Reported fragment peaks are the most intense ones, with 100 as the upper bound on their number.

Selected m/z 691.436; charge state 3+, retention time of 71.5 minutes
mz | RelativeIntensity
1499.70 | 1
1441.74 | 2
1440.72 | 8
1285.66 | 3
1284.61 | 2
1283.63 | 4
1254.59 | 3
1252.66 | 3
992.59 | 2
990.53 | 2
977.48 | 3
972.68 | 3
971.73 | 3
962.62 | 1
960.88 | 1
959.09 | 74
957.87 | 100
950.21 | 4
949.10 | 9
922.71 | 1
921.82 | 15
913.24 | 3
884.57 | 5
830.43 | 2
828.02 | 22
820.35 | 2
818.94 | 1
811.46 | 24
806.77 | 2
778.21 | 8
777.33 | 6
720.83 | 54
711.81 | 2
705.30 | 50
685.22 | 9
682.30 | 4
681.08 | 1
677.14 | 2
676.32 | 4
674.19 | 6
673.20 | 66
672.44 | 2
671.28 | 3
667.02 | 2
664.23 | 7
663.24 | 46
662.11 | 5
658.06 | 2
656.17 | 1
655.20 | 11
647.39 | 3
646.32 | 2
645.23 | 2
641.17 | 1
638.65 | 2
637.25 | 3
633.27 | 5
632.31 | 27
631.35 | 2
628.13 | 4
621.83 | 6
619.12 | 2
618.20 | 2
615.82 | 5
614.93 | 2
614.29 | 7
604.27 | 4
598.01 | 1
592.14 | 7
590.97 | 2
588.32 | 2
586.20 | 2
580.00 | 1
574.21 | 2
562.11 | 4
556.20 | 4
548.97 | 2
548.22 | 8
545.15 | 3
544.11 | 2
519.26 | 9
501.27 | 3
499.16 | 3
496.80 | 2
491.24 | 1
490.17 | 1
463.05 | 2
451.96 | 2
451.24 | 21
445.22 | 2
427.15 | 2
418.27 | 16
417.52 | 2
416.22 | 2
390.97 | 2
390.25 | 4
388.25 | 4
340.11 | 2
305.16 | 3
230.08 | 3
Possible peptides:
1. [TMTpro]-ITIPTFK[TMTpro]PDK[TMTpro] (very high, 99%)
PTMs: a TMTpro tag on the N-terminus, a TMTpro tag on K7 and a TMTpro tag on K10; Elemental formula: C79[13C]21H165N15[15N]6O24; Intensity explained: 42%; Backbone bonds with an ion: 7 of 9; Protein's organism: Homo sapiens; Order taken from the database: P4-T5, P8-D9
Peak assignments: y1 (451.24); y3 (663.24); y5²⁺ (621.83); y7 (1440.72); y7²⁺ (720.83); y8²⁺ (777.33); y9²⁺ (828.02); b1 (418.27); b2 (519.26); b3 (632.31); b5 (830.43); b6 (977.48); b7²⁺ (705.30); b9²⁺ (811.46); y3-H2O (645.23); b2-H2O (501.27); b3-H2O (614.29); a1 (390.25); a3 (604.27); parent-H2O³⁺ (685.22); b3+i (633.27); y3+i (664.23); y7+i (1441.74)

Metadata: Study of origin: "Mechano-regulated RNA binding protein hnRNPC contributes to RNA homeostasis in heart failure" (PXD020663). Taxon: Homo sapiens. The proteins underwent trypsin digestion. These are CID spectra acquired on Orbitrap Fusion Lumos. Fragment masses are of low resolution, good to about 0.5 m/z.